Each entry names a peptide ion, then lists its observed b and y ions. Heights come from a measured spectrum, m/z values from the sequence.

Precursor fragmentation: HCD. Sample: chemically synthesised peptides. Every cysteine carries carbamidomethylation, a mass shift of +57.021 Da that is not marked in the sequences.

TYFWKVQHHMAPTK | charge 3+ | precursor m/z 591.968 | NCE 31
<pre>
147.1128 24 y_1
248.1605 8 y_2
265.1183 63 b_2
342.6785 16 y_6++
345.2133 55 y_3
411.2080 8 y_7++
412.1867 14 b_3
416.2504 22 y_4
524.7715 16 y_9++
547.2908 22 y_5
588.8190 51 y_10++
598.2660 4 b_4
614.3065 4 b_9++
679.8268 6 b_10++
681.8586 65 y_11++
684.3497 22 y_6
715.3453 12 b_11++
755.3928 100 y_12++
821.4087 18 y_7
825.4294 4 b_6
836.9245 8 y_13++
949.4672 14 y_8
1048.5356 22 y_9
1090.5469 6 b_8
1176.6306 10 y_10
</pre>

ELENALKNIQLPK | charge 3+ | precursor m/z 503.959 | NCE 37
<pre>
147.1128 21 y_1
243.1339 10 b_2
244.1656 100 y_2
357.2496 15 y_3
420.7687 9 y_7++
477.3108 5 y_8++
485.3082 11 y_4
512.8293 5 y_9++
569.8508 5 y_10++
598.3923 10 y_5
634.3721 5 y_11++
670.3406 1 b_6
712.4352 24 y_6
840.5302 12 y_7
953.6143 4 y_8
</pre>

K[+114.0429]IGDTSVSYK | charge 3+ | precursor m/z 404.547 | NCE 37
<pre>
147.1128 79 y_1
199.1077 2 y_3++
310.1761 52 y_2
315.1663 3 b_5++
356.2292 13 b_2
397.2082 100 y_3
408.2165 2 b_7++
413.2507 6 b_3
496.2766 35 y_4
528.2776 7 b_4
583.3086 28 y_5
629.3253 5 b_5
684.3563 8 y_6
716.3574 3 b_6
799.3832 2 y_7
856.4047 4 y_8
</pre>

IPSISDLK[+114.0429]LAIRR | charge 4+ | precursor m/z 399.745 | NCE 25
<pre>
175.1190 3 y_1
211.1441 3 b_2
258.1743 2 y_4++
298.1761 3 b_3
314.7163 14 y_5++
328.5539 8 y_7+++
395.9069 1 y_9+++
411.2602 2 b_4
435.7852 18 y_6++
492.3273 13 y_7++
494.9632 100 y_12+++
498.2922 1 b_5
549.8408 8 y_8++
593.3568 42 y_9++
613.3192 8 b_6
649.8988 28 y_10++
693.4148 53 y_11++
</pre>

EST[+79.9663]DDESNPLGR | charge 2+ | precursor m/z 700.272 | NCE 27
<pre>
217.0819 7 b_2
232.1404 43 y_2
345.2245 7 y_3
398.0959 2 b_3
442.2773 100 y_4
556.3202 27 y_5
628.1498 4 b_5
643.3522 56 y_6
757.1924 2 b_6
772.3948 32 y_7
887.4218 31 y_8
958.2673 3 b_8
1002.4487 20 y_9
1168.4042 2 b_10
1183.4626 3 y_10
</pre>

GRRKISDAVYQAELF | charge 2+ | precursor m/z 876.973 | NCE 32
<pre>
166.0863 5 y_1
279.1703 8 y_2
370.2310 4 b_3
407.2381 24 b_7++
442.7567 3 b_8++
492.2909 7 b_9++
573.8226 10 b_10++
607.3086 3 y_5
637.8518 34 b_11++
673.3704 20 b_12++
737.8917 100 b_13++
794.4337 31 b_14++
813.4689 36 b_7
884.5061 3 b_8
983.5745 4 b_9
1146.6378 2 b_10
</pre>

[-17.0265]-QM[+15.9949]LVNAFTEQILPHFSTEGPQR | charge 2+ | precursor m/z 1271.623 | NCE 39
<pre>
175.1190 10 y_1
259.0747 44 b_2
372.1588 62 b_3
400.2303 6 y_3
457.2518 55 y_4
471.2272 32 b_4
585.2701 12 b_5
586.2944 8 y_5
656.3073 67 b_6
687.3420 6 y_6
774.3741 18 y_7
803.3756 2 b_7
904.4233 3 b_8
921.4424 16 y_8
1058.5013 9 y_9
1155.5542 100 y_10
1268.6382 28 y_11
1381.7223 12 y_12
1509.7809 9 y_13
1638.8235 4 y_14
1739.8711 9 y_15
1886.9396 4 y_16
</pre>

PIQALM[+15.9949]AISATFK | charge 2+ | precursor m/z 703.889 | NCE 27
<pre>
147.1128 13 y_1
211.1441 70 b_2
294.1812 18 y_2
339.2027 100 b_3
395.2289 20 y_3
410.2398 71 b_4
442.7310 4 y_8++
466.2660 16 y_4
499.2730 6 y_9++
523.3239 32 b_5
553.2980 61 y_5
598.8208 59 y_11++
655.3629 15 y_12++
666.3821 29 y_6
670.3593 16 b_6
737.4192 57 y_7
741.3964 19 b_7
854.4804 18 b_8
884.4546 74 y_8
941.5125 6 b_9
997.5387 62 y_9
1012.5496 3 b_10
1068.5758 89 y_10
1113.5973 4 b_11
1196.6344 90 y_11
1309.7184 9 y_12
</pre>

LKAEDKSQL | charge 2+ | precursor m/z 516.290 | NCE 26
<pre>
132.1019 2 y_1
242.1863 31 b_2
260.1605 2 y_2
313.2234 5 b_3
347.1925 2 y_3
450.7429 13 b_8++
459.7482 46 y_8++
475.2875 4 y_4
557.2930 3 b_5
590.3144 7 y_5
685.3879 4 b_6
719.3570 12 y_6
790.3941 100 y_7
900.4785 2 b_8
918.4891 4 y_8
</pre>

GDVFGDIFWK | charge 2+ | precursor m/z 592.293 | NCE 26
<pre>
147.1128 8 y_1
173.0557 5 b_2
272.1241 43 b_3
333.1921 21 y_2
419.1925 6 b_4
456.7343 11 y_7++
480.2605 17 y_3
506.2686 12 y_8++
591.2409 1 b_6
593.3446 9 y_4
704.3250 4 b_7
708.3715 9 y_5
765.3930 84 y_6
851.3934 4 b_8
912.4614 100 y_7
1011.5298 7 y_8
1037.4727 2 b_9
</pre>

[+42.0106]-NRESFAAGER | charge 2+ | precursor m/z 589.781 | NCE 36
<pre>
175.1190 100 y_1
304.1616 3 y_2
313.1619 25 b_2
338.6561 1 b_5++
361.1830 17 y_3
374.1747 5 b_6++
409.6932 3 b_7++
432.2201 29 y_4
442.2045 9 b_3
503.2572 58 y_5
511.7543 11 y_9++
529.2365 11 b_4
650.3256 35 y_6
676.3049 22 b_5
737.3577 62 y_7
747.3420 37 b_6
818.3792 25 b_7
866.4003 45 y_8
875.4006 26 b_8
1004.4432 26 b_9
</pre>

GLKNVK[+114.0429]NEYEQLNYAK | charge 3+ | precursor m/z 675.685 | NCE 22
<pre>
147.1128 17 y_1
171.1128 11 b_2
218.1499 18 y_2
299.2078 7 b_3
368.7030 3 y_6++
377.7321 17 b_6++
381.2133 15 y_3
413.2507 6 b_4
433.2243 5 y_7++
434.7536 13 b_7++
495.2562 32 y_4
499.2749 54 b_8++
512.3191 34 b_5
514.7560 18 y_8++
579.2773 3 y_9++
580.8066 48 b_9++
608.3402 37 y_5
636.2988 14 y_10++
645.3279 39 b_10++
709.3572 26 b_11++
736.3988 70 y_6
754.4570 26 b_6
757.3677 32 y_11++
765.8992 18 b_12++
806.9019 7 y_12++
822.9207 12 b_13++
863.9234 27 y_13++
865.4414 100 y_7
868.4999 7 b_7
904.4523 13 b_14++
927.9709 29 y_14++
939.9709 11 b_15++
997.5425 14 b_8
1028.5048 74 y_8
1157.5474 12 y_9
1160.6058 6 b_9
1271.5902 18 y_10
1289.6484 4 b_10
</pre>